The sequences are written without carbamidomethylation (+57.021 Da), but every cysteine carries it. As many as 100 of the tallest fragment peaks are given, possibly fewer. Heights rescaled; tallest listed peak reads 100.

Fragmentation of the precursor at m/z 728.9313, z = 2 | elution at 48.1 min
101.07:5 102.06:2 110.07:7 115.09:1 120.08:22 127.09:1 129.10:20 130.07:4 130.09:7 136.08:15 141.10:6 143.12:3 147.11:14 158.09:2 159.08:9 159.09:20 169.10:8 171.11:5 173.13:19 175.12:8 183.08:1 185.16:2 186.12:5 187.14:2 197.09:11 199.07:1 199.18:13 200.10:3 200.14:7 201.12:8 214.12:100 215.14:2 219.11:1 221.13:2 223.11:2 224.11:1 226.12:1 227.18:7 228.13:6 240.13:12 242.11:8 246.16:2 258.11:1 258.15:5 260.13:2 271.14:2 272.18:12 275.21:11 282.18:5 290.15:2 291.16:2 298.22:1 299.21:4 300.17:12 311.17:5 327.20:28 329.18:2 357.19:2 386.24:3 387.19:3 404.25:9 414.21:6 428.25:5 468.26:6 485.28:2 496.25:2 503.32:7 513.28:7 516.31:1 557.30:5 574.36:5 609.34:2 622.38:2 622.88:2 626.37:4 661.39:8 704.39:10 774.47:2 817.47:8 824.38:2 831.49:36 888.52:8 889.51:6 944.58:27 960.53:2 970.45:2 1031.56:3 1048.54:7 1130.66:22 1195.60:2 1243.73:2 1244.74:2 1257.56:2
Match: VNIWLGLSAVEKK
How sure: 99%
Lower-ranked matches: none in contention
Mods: none
Chemical formula: C68H113N17O18
Monoisotopic mass: 1455.8449 Da
Error: +2.1 ppm
Intensity explained: 69%
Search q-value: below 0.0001
Measured neutral mass: 1455.848 Da
Order not shown by the fragments: V1-N2
Interpreted peaks:
147.11 y1
275.21 y2
404.25 y3
503.32 y4
574.36 y5
661.39 y6
774.47 y7
831.49 y8
944.58 y9
1130.66 y10
1243.73 y11
622.38 y11²⁺
214.12 b2
327.20 b3
513.28 b4
626.37 b5
129.10 y1-H2O
130.09 y1-NH3
386.24 y3-H2O
197.09 b2-NH3
496.25 b4-NH3
609.34 b5-NH3
186.12 a2
299.21 a3
485.28 a4
143.12 int LG-CO
159.08 int SA
171.11 int LG
173.13 int LS-CO
200.14 int NI-CO
201.12 int LS
228.13 int NI
240.13 int EK-H2O
258.15 int EK
272.18 int IW-CO
300.17 int IW
329.18 int GLSA
414.21 int NIW
428.25 int AVEK
102.06 immonium E
159.09 immonium W
622.88 y11²⁺ M+1
1244.74 y11 M+1

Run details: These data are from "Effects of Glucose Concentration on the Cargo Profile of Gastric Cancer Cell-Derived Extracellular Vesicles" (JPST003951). This sample is of Mus musculus origin. The peptides come from proteins digested with trypsin. Spectra were acquired on Q Exactive.